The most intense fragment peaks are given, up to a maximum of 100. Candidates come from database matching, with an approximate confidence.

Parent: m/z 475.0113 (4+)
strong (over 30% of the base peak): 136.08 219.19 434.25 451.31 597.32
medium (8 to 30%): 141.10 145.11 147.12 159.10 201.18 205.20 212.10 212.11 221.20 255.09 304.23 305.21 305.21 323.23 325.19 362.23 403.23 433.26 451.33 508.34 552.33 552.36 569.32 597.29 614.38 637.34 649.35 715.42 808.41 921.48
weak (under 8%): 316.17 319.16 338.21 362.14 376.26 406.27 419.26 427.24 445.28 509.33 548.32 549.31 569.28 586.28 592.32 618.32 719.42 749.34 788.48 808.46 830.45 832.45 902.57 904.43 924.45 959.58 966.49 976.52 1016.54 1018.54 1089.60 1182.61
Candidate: [iTRAQ8plex]-EYPNLFNYTK[iTRAQ8plex]
Estimated confidence: confident
PTMs: an iTRAQ 8-plex tag on the N-terminus and an iTRAQ 8-plex tag on K10 | Chemical formula: C75[13C]14H133N19[15N]2O24 | Mass error: -4.3 ppm | Intensity explained: 44% | Backbone bonds with an ion: 7 of 9 | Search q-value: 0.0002 | From protein: GST C-terminal domain-containing protein (Ahy_B04g070758, A0A444ZJ26) | Residues: 263-272 | Species: Arachis hypogaea | Neutral mass: 1896.016 Da | Order taken from the database: P3-N4, F6-N7
Peak assignments:
  136.08 immonium Y
  305.21 cleaved tag
  406.27 a1
  434.25 b1
  451.31 y1
  552.36 y2
  569.32 a2
  597.32 b2
  715.42 y3
  808.41 b4
  921.48 b5
  976.52 y5
  1089.60 y6
  1182.61 b7

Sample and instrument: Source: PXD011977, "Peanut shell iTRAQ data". Sample: Arachis hypogaea. Proteolysis was carried out with trypsin. Acquisition was done on TripleTOF 5600.